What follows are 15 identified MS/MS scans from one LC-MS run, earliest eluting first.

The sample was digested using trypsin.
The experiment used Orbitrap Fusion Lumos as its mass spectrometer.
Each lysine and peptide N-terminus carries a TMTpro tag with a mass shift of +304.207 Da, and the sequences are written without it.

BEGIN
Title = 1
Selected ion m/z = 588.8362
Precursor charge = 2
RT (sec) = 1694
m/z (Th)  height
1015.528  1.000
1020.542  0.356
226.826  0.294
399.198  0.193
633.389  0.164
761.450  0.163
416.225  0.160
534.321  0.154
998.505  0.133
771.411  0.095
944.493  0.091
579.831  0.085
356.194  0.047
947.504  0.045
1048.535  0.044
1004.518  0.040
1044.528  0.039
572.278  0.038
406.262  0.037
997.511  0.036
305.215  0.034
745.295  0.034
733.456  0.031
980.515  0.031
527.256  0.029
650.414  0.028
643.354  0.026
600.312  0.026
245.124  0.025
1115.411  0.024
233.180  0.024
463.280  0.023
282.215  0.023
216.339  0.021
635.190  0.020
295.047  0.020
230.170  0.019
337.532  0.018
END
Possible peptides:
- TGAVQPGSR (0.99)
Peak annotations: 416.225: y4, 643.354: y6, 771.411: y8, 406.262: b1, 463.280: b2, 534.321: b3, 633.389: b4, 761.450: b5, 245.124: y2-NH3, 399.198: y4-NH3, 527.256: y5-NH3, 733.456: a5, 579.831: prec-H2O++, 356.194: GAVQ internal, 305.215: cleaved tag

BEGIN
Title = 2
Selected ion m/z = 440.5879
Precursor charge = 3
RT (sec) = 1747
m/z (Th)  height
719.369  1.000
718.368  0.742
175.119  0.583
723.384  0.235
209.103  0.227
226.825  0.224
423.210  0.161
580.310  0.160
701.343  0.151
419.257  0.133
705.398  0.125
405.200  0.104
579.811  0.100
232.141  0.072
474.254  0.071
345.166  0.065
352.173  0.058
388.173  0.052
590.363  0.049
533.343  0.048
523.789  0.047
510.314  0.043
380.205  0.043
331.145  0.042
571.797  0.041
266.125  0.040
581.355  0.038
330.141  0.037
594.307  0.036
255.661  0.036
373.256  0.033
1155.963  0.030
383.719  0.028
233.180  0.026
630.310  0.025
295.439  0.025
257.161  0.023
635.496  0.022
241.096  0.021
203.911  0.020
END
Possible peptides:
- DRYAHVVR (0.99)
Peak annotations: 175.119: y1, 373.256: y3, 510.314: y4, 255.661: y4++, 581.355: y5, 474.254: b5++, 523.789: b6++, 257.161: y2-NH3

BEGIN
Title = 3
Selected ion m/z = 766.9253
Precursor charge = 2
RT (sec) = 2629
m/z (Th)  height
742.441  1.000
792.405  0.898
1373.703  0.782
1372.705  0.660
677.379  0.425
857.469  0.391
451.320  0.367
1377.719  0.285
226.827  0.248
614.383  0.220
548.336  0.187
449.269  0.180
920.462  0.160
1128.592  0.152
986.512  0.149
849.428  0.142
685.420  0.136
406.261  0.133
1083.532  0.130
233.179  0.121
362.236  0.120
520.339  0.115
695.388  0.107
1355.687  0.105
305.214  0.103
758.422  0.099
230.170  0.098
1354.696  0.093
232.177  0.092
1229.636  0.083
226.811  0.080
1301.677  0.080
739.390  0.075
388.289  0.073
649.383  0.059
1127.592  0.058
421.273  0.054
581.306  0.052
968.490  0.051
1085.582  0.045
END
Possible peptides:
- GSVENGAYK (0.90)
Peak annotations: 451.320: y1, 614.383: y2, 685.420: y3, 742.441: y4, 362.236: b1, 449.269: b2, 548.336: b3, 677.379: b4, 421.273: a2, 520.339: a3, 649.383: a4, 758.422: prec-NH3++, 305.214: cleaved tag

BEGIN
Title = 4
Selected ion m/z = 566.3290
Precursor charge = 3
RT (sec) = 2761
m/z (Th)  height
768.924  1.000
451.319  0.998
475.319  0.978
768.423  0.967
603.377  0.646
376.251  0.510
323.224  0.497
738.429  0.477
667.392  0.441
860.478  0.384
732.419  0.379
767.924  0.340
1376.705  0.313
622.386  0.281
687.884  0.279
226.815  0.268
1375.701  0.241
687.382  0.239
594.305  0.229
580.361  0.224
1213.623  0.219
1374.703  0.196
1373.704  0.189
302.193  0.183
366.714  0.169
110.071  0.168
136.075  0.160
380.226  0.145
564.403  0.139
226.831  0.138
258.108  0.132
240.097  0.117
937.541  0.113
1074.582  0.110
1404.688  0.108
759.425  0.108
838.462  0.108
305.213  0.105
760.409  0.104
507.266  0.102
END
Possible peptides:
- AVQEQVASEK (0.99)
Peak annotations: 451.319: y1, 580.361: y2, 667.392: y3, 738.429: y4, 376.251: b1, 475.319: b2, 603.377: b3, 732.419: b4, 860.478: b5, 240.097: QE-H2O internal, 258.108: QE internal, 305.213: cleaved tag

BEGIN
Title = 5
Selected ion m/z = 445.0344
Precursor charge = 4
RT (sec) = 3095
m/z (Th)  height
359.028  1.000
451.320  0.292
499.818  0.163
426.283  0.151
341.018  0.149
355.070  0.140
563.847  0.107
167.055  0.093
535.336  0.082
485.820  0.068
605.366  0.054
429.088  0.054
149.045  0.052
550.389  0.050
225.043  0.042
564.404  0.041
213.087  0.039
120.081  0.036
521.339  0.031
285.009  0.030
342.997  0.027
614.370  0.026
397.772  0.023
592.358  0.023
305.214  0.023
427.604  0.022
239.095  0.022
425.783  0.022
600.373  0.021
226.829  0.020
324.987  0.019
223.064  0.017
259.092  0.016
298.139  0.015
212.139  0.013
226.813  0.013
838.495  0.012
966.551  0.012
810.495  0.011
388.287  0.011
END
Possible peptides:
- GKGFAGTVK (0.99)
Peak annotations: 451.320: y1, 550.389: y2, 397.772: b2++, 426.283: b3++, 499.818: b4++, 535.336: b5++, 563.847: b6++, 614.370: b7++, 966.551: y7-NH3, 605.366: b7-H2O++, 120.081: Imm-F, 305.214: cleaved tag

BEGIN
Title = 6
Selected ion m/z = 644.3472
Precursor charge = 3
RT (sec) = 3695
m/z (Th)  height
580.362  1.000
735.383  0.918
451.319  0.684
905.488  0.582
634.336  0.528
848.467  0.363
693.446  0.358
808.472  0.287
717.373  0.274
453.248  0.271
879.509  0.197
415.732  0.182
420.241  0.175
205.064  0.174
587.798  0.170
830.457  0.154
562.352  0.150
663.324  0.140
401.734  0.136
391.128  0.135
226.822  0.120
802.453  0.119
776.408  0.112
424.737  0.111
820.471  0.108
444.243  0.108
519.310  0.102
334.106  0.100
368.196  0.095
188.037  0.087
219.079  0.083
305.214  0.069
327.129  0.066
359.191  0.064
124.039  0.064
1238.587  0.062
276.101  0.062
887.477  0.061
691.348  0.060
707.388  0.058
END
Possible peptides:
- DVDTLGM(+15.99)ADIEK (0.99)
Peak annotations: 451.319: y1, 580.362: y2, 693.446: y3, 808.472: y4, 879.509: y5, 420.241: b1, 519.310: b2, 634.336: b3, 735.383: b4, 848.467: b5, 905.488: b6, 1238.587: b9, 562.352: y2-H2O, 717.373: b4-H2O, 830.457: b5-H2O, 887.477: b6-H2O, 707.388: a4, 820.471: a5, 205.064: GM(+15.99) internal, 219.079: M(+15.99)A internal, 276.101: GM(+15.99)A internal, 334.106: M(+15.99)AD internal, 391.128: GM(+15.99)AD internal, 305.214: cleaved tag

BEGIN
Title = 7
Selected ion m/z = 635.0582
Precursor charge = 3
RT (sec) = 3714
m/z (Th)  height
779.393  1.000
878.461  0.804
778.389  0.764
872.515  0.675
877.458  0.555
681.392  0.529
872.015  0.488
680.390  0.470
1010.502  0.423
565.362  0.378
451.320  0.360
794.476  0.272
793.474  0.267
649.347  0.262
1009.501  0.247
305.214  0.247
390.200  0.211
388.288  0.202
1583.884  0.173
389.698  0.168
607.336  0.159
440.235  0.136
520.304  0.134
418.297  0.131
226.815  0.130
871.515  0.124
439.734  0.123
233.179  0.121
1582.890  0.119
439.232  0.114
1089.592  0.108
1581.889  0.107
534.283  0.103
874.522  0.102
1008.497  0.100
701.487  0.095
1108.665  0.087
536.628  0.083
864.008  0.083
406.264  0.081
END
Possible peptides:
- IIAVIHSEKER (0.90)
Peak annotations: 1089.592: y6, 418.297: b1, 701.487: b4, 305.214: cleaved tag
Likely also present: TNEEVMVIDNK, charge 3, m/z 634.02; its peaks: 451.320: y1, 520.304: b2, 565.362: y2, 649.347: b3, 680.390: y3, 778.389: b4, 793.474: y4, 877.458: b5, 1008.497: b6

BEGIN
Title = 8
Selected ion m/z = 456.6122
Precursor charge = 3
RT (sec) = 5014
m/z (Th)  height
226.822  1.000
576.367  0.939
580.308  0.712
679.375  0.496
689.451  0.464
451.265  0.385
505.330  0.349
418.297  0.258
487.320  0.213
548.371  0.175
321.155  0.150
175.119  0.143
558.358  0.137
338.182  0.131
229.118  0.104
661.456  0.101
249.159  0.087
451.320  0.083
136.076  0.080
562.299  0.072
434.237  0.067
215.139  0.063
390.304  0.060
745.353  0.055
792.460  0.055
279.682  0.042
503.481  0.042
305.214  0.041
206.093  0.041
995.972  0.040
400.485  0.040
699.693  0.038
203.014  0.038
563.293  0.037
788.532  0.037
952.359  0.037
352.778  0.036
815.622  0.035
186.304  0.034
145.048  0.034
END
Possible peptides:
- LSALVEIYR (0.99)
Peak annotations: 175.119: y1, 338.182: y2, 451.265: y3, 580.308: y4, 679.375: y5, 792.460: y6, 418.297: b1, 505.330: b2, 576.367: b3, 689.451: b4, 321.155: y2-NH3, 434.237: y3-NH3, 562.299: y4-H2O, 487.320: b2-H2O, 558.358: b3-H2O, 390.304: a1, 548.371: a3, 661.456: a4, 229.118: VE internal, 136.076: Imm-Y, 305.214: cleaved tag

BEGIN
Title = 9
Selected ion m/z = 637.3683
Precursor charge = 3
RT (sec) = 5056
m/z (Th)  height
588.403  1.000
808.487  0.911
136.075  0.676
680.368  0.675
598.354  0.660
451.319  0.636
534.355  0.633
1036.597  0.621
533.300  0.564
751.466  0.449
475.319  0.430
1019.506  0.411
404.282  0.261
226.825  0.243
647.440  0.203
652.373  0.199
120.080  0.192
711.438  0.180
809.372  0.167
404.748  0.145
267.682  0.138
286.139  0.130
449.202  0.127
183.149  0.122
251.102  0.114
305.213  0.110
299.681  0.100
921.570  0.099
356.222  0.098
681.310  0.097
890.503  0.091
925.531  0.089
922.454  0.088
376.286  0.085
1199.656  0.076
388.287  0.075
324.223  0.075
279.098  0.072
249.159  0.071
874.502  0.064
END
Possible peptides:
- VALYGIDYLM(+15.99)K (0.99)
Peak annotations: 451.319: y1, 598.354: y2, 299.681: y2++, 711.438: y3, 356.222: y3++, 874.502: y4, 404.282: b1, 475.319: b2, 588.403: b3, 751.466: b4, 808.487: b5, 921.570: b6, 1036.597: b7, 1199.656: b8, 534.355: y2-CH4SO, 267.682: y2-CH4SO++, 647.440: y3-CH4SO, 324.223: y3-CH4SO++, 925.531: y5-CH4SO, 376.286: a1, 251.102: DY-CO internal, 279.098: DY internal, 286.139: GID internal, 449.202: YGID internal, 136.075: Imm-Y, 305.213: cleaved tag
Likely also present: GGNFPLPLQFNNMR, charge 3, m/z 637.01; its peaks: 533.300: b3, 680.368: b4, 681.310: y5, 809.372: y6, 890.503: b6, 922.454: y7, 1019.506: y8

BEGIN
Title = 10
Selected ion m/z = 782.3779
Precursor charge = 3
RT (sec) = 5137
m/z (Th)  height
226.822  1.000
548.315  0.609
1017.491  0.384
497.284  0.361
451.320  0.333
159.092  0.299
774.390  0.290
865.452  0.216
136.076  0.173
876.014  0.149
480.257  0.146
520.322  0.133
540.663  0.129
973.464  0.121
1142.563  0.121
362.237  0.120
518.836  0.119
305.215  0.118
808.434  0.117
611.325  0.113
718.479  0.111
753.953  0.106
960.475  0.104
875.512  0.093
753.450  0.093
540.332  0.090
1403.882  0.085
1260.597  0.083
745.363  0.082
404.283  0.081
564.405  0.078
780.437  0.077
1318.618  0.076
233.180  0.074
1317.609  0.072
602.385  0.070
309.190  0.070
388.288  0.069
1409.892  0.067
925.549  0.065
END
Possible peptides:
- GWPYGYGGWGWYNPGPAR (0.99)
Peak annotations: 497.284: y5, 611.325: y6, 774.390: y7, 960.475: y8, 1017.491: y9, 1260.597: y11, 1317.609: y12, 362.237: b1, 548.315: b2, 808.434: b4, 865.452: b5, 1142.563: b8, 480.257: y5-NH3, 520.322: a2, 780.437: a4, 136.076: Imm-Y, 159.092: Imm-W, 305.215: cleaved tag, 1318.618: y12 M+1

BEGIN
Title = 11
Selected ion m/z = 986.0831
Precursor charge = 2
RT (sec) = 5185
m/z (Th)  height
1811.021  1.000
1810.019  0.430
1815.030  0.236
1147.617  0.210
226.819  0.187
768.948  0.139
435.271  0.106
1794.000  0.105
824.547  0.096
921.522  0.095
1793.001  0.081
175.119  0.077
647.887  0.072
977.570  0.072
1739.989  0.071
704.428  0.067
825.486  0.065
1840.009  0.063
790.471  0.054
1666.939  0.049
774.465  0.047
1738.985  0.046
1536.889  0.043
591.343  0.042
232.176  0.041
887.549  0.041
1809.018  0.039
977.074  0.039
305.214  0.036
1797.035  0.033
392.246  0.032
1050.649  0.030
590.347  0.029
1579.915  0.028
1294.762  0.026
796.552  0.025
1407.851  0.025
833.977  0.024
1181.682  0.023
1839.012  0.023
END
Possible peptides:
- SKPEMLIELFR (0.99)
Peak annotations: 175.119: y1, 435.271: y3, 921.522: y7, 1147.617: y9, 1579.915: y10, 392.246: b1, 824.547: b2, 1050.649: b4, 1181.682: b5, 591.343: b5++, 1294.762: b6, 647.887: b6++, 1407.851: b7, 704.428: b7++, 1536.889: b8, 768.948: b8++, 825.486: b9++, 1797.035: b10, 796.552: a2, 977.074: prec-H2O++, 977.570: prec-NH3++, 305.214: cleaved tag

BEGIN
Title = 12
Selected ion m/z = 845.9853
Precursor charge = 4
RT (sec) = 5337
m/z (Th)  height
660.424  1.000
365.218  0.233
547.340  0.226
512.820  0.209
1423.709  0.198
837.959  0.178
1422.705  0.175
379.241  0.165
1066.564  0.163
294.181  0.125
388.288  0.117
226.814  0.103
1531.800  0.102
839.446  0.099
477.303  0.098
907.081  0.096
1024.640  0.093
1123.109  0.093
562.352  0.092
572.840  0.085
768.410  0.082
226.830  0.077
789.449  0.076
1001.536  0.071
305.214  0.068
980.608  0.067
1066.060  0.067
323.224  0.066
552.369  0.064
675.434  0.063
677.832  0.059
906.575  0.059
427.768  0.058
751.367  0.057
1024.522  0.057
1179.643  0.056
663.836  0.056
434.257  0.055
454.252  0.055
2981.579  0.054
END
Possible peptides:
- ELLPPVALLEKFPATENAANTVAHAR (0.90)
Peak annotations: 454.252: y4, 768.410: y7, 839.446: y8, 1024.522: y10, 1422.705: y14, 1001.536: y16++, 1066.060: y17++, 434.257: b1, 547.340: b2, 660.424: b3, 1024.640: b7, 906.575: b11++, 294.181: PPV internal, 365.218: PPVA internal, 562.352: EK internal, 675.434: LEK internal, 305.214: cleaved tag, 907.081: b11++ M+1, 1066.564: y17++ M+1, 1423.709: y14 M+1

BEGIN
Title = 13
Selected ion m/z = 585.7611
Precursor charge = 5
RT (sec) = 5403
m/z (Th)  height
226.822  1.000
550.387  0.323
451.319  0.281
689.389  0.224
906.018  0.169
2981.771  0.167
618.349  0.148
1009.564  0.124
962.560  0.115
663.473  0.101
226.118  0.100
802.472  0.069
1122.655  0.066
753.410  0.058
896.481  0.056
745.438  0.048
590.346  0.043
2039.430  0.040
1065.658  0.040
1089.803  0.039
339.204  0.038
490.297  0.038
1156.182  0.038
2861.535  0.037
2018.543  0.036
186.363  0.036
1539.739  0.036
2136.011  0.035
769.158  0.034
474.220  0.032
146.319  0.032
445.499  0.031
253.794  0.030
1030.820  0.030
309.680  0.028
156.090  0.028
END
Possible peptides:
- AGGAGALLVSRPLDIDLPQLIVK (0.90)
Peak annotations: 451.319: y1, 550.387: y2, 663.473: y3, 490.297: b3, 618.349: b5, 689.389: b6, 802.472: b7, 906.018: b16++, 962.560: b17++, 1122.655: b20-H2O++, 226.118: PQ internal, 339.204: LPQ internal

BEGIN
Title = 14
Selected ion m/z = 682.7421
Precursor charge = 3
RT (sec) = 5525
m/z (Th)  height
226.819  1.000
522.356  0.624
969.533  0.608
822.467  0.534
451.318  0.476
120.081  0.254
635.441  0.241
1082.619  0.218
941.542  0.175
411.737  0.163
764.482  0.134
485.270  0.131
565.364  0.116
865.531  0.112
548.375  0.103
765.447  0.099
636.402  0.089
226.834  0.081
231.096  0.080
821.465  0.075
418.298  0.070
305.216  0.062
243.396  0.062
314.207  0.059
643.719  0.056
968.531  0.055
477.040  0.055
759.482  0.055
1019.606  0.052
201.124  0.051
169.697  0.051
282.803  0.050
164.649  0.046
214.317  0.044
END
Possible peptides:
- LFAEGFLVTEIAK (0.99)
Peak annotations: 451.318: y1, 522.356: y2, 635.441: y3, 764.482: y4, 865.531: y5, 418.298: b1, 565.364: b2, 636.402: b3, 765.447: b4, 822.467: b5, 969.533: b6, 1082.619: b7, 941.542: a6, 201.124: VT internal, 231.096: TE internal, 314.207: LVT internal, 120.081: Imm-F, 305.216: cleaved tag

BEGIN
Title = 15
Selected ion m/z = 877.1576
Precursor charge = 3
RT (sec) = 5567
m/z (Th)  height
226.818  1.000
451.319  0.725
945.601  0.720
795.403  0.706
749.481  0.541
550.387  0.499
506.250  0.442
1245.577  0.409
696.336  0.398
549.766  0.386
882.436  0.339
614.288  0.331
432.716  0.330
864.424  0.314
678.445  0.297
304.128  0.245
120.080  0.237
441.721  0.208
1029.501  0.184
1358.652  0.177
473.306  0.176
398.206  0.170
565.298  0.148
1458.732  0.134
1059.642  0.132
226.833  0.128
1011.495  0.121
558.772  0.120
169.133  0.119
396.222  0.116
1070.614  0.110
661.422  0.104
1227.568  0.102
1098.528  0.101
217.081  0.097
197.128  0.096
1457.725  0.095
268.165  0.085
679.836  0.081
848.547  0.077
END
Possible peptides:
- MEMVSFSELVLNPVAQVK (0.99)
Peak annotations: 451.319: y1, 550.387: y2, 678.445: y3, 749.481: y4, 848.547: y5, 945.601: y6, 473.306: y6++, 1059.642: y7, 565.298: b2, 696.336: b3, 795.403: b4, 882.436: b5, 1029.501: b6, 1245.577: b8, 1358.652: b9, 1457.725: b10, 661.422: y3-NH3, 864.424: b5-H2O, 1011.495: b6-H2O, 1098.528: b7-H2O, 1227.568: b8-H2O, 169.133: PV-CO internal, 197.128: PV internal, 217.081: SE internal, 268.165: PVA internal, 396.222: PVAQ internal, 120.080: Imm-F, 1458.732: b10 M+1